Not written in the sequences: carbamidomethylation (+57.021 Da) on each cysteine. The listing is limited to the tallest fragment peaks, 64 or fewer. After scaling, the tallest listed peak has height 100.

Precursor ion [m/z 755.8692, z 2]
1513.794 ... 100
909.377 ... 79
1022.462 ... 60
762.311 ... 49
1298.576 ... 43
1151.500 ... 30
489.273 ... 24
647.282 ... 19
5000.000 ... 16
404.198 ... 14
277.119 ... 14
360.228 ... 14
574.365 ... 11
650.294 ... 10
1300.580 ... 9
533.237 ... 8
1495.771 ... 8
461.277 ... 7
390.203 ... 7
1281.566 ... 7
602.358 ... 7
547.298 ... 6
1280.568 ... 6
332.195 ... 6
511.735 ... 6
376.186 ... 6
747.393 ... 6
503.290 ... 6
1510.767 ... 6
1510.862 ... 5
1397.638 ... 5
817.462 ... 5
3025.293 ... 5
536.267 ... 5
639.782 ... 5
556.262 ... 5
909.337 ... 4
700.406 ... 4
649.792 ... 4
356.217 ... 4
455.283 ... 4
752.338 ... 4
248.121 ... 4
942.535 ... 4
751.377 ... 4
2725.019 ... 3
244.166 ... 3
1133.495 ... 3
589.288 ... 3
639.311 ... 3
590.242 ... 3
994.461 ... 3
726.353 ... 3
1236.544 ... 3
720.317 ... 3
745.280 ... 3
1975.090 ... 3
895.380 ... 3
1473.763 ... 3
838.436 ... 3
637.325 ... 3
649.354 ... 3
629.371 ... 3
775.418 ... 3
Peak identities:
| m/z | ion |
|---|---|
| 244.166 | y2 +PK |
| 404.198 | y3 +C |
| 533.237 | y4 +E |
| 647.282 | y5 +N |
| 762.311 | y6 +D |
| 909.377 | y7 +F |
| 1022.462 | y8 +L |
| 511.735 | y8^2+ |
| 1151.500 | y9 +E |
| 1298.576 | y10 +F |
| 649.792 | y10^2+ |
| 1397.638 | y11 +V |
| 360.228 | b3 +IVF |
| 489.273 | b4 +E |
| 602.358 | b5 +L |
| 745.280 | y6-NH3 |
| 1133.495 | y9-H2O |
| 1280.568 | y10-H2O |
| 461.277 | a4 |
| 574.365 | a5 |
| 277.119 | int. FE |
| 376.186 | int. VFE |
| 390.203 | int. FEL |
| 1281.566 | y10-H2O 13C |
Matches:
1) IVFELFDNECPK, probability 99%
PTMs: only the fixed ones
Calculated monoisotopic mass: 1509.7174 Da
Intensity explained: 60%
Bond coverage: 10 of 11
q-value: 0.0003
Residues whose order the peaks leave open: P11-K12

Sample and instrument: The sample analysed here came from Adineta vaga. Sample details: material: whole animal soluble protein extract. The peptides come from proteins digested with trypsin. Instrument used: timsTOF Pro.